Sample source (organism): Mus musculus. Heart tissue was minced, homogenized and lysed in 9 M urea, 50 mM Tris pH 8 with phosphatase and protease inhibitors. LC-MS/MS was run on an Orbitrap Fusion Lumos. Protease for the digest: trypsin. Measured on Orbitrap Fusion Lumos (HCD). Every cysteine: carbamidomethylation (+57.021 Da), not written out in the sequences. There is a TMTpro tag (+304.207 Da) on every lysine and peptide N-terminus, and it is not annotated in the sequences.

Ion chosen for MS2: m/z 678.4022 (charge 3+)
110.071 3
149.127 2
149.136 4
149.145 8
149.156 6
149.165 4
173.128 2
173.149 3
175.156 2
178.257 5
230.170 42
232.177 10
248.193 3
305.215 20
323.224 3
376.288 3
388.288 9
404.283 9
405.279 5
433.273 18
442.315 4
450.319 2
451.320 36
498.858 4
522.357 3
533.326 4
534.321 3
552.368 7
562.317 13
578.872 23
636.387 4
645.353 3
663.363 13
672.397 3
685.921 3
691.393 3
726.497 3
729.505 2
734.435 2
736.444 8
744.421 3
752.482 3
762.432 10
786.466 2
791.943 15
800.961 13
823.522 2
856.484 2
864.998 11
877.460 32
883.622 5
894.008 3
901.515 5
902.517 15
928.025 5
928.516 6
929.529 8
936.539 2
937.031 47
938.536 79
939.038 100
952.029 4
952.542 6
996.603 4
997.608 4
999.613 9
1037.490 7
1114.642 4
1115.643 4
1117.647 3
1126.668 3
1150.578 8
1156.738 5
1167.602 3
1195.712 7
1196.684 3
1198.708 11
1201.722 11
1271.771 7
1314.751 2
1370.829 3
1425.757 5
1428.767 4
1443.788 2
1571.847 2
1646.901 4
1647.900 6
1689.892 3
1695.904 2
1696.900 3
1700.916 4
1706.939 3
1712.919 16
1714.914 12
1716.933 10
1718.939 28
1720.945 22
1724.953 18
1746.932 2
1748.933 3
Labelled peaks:
| m/z | ion |
|---|---|
| 451.320 | y1+ |
| 877.460 | b5+ |
| 578.872 | y4++ |
| 305.215 | tag ion |
| 433.273 | b1+ |
| 791.943 | b8++ |
| 800.961 | y8++ |
| 562.317 | b2+ |
| 663.363 | b3+ |
| 762.432 | b4+ |
| 736.444 | y7++ |
| 1150.578 | b7+ |
| 1271.771 | y5+ |
| 1037.490 | b6+ |
| 883.622 | y2+ |
| 1156.738 | y4+ |
| 405.279 | a1+ |
| 636.387 | y5++ |
| 442.315 | y2++ |
| 498.858 | y3++ |
| 685.921 | y6++ |
| 672.397 | prec-H2O+++ |
| 1370.829 | y6+ |
| 645.353 | b3-H2O+ |
| 744.421 | b4-H2O+ |
| 534.321 | a2+ |
| 734.435 | a4+ |
Possible identities:
1. QETVDCLKK - 99%
Formula: C70[13C]21H156N16[15N]6O26S; Intensity explained: 29%; Bonds covered: 8 of 8; Measured neutral mass: 2032.185 Da